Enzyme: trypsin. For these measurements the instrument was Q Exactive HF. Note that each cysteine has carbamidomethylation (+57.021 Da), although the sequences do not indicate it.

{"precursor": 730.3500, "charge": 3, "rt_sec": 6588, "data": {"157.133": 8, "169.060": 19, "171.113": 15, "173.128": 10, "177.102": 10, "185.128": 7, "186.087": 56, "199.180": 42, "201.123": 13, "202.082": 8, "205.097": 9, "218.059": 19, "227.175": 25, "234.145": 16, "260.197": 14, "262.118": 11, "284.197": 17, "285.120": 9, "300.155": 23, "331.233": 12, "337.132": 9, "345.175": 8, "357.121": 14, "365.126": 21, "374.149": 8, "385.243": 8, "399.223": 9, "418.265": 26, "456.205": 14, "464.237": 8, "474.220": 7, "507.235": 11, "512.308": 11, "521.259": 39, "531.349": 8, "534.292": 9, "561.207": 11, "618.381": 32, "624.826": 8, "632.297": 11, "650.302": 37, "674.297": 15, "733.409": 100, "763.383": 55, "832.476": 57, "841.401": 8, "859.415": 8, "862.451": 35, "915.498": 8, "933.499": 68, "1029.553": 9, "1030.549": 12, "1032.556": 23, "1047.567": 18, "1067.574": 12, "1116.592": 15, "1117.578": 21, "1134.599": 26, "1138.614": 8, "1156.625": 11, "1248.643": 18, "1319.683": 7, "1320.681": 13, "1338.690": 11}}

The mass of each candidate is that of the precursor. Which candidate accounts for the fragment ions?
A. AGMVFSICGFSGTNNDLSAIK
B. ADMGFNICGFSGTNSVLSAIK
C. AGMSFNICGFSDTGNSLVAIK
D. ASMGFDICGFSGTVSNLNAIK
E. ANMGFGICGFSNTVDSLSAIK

E; ANMGFGICGFSNTVDSLSAIK. How many b and y ions does each candidate match? 4 for A, 4 for B, 2 for C, 2 for D and 12 for E.

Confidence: very strong
Assigned peaks: 157.13 (int AI-CO) | 169.06 (b2-NH3+) | 171.11 (int GI) | 177.10 (int GF-CO) | 185.13 (int AI) | 186.09 (b2+) | 201.12 (y4-NH3++) | 202.08 (int SN) | 205.10 (int GF) | 218.06 (int CG) | 260.20 (y2+) | 262.12 (int GFG) | 331.23 (y3+) | 357.12 (b4-NH3+) | 365.13 (int CGF) | 374.15 (b4+) | 385.24 (int LSAI) | 418.27 (y4+) | 531.35 (y5+) | 561.21 (b6-NH3+) | 618.38 (y6+) | 674.30 (b7-NH3+) | 733.41 (y7+) | 832.48 (y8+) | 1029.55 (y10-H2O+) | 1030.55 (y10-NH3+) | 1047.57 (y10+) | 1116.59 (y11-H2O+) | 1117.58 (y11-NH3+) | 1134.60 (y11+) | 1320.68 (y13-H2O+) | 1338.69 (y13+)
Probable second peptide in the scan: IIGIDLGTTNSAVAVLEGTESK (3+, m/z 730.06): 227.18 (b2+) | 234.15 (y2+) | 284.20 (b3+) | 464.24 (y4+) | 512.31 (b5+) | 521.26 (y5+) | 650.30 (y6+) | 763.38 (y7+) | 862.45 (y8+) | 1032.56 (y10+) | 1156.63 (b12+)